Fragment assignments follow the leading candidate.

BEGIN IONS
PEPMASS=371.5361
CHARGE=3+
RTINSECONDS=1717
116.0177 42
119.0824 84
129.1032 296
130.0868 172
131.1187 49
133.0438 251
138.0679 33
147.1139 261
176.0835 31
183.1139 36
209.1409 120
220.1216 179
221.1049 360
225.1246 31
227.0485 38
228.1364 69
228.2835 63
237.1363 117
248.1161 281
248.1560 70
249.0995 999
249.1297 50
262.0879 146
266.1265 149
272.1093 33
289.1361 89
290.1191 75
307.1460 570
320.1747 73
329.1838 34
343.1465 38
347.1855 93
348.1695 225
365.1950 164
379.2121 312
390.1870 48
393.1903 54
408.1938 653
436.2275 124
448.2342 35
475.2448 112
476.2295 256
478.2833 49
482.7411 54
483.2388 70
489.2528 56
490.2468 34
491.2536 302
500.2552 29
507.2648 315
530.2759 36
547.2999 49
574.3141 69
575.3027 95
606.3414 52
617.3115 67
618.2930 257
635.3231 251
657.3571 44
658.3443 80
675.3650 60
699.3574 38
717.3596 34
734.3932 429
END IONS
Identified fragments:
mz,ion
408.19,y3
307.15,y2
734.39,y6
507.26,y4
379.21,b3
491.25,y8-H2O^2
129.10,y1-H2O
147.11,y1
618.29,y5-NH3
635.32,y5
133.04,immonium C(cam)
130.09,y1-NH3
365.20,int QHV
266.13,int QH
262.09,int TC(cam)
436.23,y7^2
209.14,int HV-CO
237.14,int HV
289.14,y2-H2O
290.12,y2-NH3
228.14,int VQ
617.31,y5-H2O
489.25,y4-H2O
606.34,b5
478.28,b4
390.19,y3-H2O
329.18,int QVT
717.36,y6-NH3
225.12,b2-NH3
500.26,y8^2
Hits:
1. IQHVQVTC(cam)K (0.99)
Elemental formula: C47H81N15O14S
Calculated mass: 1111.5808 Da
Share of listed intensity explained: 59%
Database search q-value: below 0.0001

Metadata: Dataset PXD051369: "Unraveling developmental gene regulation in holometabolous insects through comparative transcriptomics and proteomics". The material is from Bombyx mori. Enzymatic digestion was performed using trypsin. The mass spectrometer used was Orbitrap Exploris 480, with HCD as the fragmentation method.